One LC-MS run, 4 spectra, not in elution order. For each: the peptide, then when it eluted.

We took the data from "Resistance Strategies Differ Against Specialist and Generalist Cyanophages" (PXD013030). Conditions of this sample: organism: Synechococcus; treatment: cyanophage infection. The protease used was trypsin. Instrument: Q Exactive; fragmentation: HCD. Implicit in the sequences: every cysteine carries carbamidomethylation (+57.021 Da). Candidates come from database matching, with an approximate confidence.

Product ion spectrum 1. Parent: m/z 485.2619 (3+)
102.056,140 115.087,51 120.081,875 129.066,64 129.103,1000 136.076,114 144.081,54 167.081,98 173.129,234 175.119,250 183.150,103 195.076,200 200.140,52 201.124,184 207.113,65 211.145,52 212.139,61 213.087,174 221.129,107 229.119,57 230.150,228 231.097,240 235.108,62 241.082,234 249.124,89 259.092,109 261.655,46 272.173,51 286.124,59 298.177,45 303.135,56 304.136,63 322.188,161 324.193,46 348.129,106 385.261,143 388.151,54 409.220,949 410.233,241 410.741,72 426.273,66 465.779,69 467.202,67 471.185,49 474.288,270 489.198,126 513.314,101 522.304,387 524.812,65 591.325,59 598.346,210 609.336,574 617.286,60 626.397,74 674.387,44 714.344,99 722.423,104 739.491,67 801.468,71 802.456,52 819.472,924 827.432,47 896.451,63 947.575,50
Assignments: 102.06 a1, 120.08 F immonium, 173.13 LS-CO internal, 175.12 y1, 183.15 PL-CO internal, 201.12 LS internal, 207.11 SF-CO internal, 211.15 PL internal, 212.14 TK-H2O internal, 221.13 FT-CO internal, 230.15 TK internal, 231.10 a2, 235.11 SF internal, 241.08 b2-H2O, 249.12 FT internal, 259.09 b2, 261.66 y4++, 298.18 PLS internal, 322.19 y2, 388.15 b3-H2O, 409.22 y3, 426.27 KPLS internal, 465.78 y8-NH3++, 474.29 y8++, 489.20 b4-H2O, 522.30 y4, 524.81 y9++, 591.33 y5-H2O, 598.35 y10++, 609.34 y5, 714.34 b6-H2O, 722.42 y6, 801.47 y7-H2O, 819.47 y7, 827.43 b7-H2O, 947.58 y8
Proposed peptides:
1. EEFTKPLSLSFR - 0.99
tR = 148.4 min

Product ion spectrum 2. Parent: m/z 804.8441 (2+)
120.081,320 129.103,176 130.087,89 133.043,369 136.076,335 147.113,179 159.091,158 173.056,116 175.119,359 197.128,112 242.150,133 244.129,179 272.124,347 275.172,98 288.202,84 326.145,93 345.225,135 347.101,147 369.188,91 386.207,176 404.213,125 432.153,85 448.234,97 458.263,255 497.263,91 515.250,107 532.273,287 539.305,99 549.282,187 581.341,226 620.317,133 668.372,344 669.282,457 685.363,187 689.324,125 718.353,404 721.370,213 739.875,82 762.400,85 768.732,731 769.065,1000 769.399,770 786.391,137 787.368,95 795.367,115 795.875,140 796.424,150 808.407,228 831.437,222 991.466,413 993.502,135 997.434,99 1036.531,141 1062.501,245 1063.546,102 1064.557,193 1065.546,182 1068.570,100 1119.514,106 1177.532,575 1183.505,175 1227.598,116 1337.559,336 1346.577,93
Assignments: 129.10 y1-H2O, 130.09 y1-NH3, 133.04 C(cam) immonium, 147.11 y1, 159.09 W immonium, 173.06 b2, 244.13 a3, 272.12 b3, 275.17 y2, 347.10 CN(+0.98)A internal, 386.21 y3-H2O, 404.21 y3, 432.15 b4, 515.25 y4-NH3, 532.27 y4, 669.28 y10++, 718.35 y5, 831.44 y6, 991.47 y7, 1062.50 y8, 1177.53 y9, 1337.56 y10
Proposed peptides:
1. DGVCN(+0.98)ACLWQEQK - 0.99
tR = 129.1 min

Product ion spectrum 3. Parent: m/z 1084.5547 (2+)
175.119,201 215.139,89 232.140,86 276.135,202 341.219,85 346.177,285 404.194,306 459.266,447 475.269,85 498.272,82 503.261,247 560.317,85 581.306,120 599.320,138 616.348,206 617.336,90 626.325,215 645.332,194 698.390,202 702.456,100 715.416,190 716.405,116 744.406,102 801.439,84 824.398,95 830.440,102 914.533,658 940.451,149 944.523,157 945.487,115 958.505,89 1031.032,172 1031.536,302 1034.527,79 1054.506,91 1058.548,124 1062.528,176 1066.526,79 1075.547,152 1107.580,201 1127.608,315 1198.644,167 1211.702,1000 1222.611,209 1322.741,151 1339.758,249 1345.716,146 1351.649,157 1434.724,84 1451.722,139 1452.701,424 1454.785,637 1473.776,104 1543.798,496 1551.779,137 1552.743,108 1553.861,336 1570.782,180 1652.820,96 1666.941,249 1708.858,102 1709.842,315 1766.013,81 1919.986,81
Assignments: 175.12 y1, 232.14 y2, 346.18 b3, 459.27 b4, 498.27 b5-H2O, 599.32 b6-H2O, 617.34 b6, 645.33 y7, 698.39 b7-H2O, 716.41 b7, 744.41 y8, 944.52 y10, 1075.55 precursor-H2O++, 1107.58 y11, 1222.61 y12, 1351.65 y13, 1452.70 y14, 1551.78 y15, 1652.82 y16, 1709.84 b16
Proposed peptides:
1. TPFLGTVTEN(+0.98)YSLVADGGIGR - 0.99
tR = 195.9 min

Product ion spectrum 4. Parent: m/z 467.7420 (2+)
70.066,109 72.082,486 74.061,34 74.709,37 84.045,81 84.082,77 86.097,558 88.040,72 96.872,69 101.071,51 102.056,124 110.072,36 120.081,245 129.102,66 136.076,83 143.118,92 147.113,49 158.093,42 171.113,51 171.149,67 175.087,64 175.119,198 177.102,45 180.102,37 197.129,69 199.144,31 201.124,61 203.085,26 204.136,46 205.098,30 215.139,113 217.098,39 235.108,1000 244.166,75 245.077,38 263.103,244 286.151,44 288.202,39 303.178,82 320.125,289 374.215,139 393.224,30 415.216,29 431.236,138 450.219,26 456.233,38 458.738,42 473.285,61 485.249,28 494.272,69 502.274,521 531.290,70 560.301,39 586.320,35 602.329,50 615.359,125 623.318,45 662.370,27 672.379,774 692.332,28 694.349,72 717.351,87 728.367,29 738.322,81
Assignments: 84.05 Q-NH3 immonium, 86.10 L/I immonium, 88.04 a1, 101.07 Q immonium, 120.08 F immonium, 143.12 GL-CO internal, 158.09 y1-NH3, 171.11 GL internal, 175.12 y1, 177.10 FG-CO internal, 205.10 FG internal, 235.11 a2, 263.10 b2, 286.15 y2-NH3, 303.18 y2, 320.13 b3, 431.24 y3, 458.74 precursor-H2O++, 485.25 y4-NH3, 502.27 y4, 615.36 y5, 672.38 y6
Proposed peptides:
1. DFGLAQQR - 0.99
tR = 94.5 min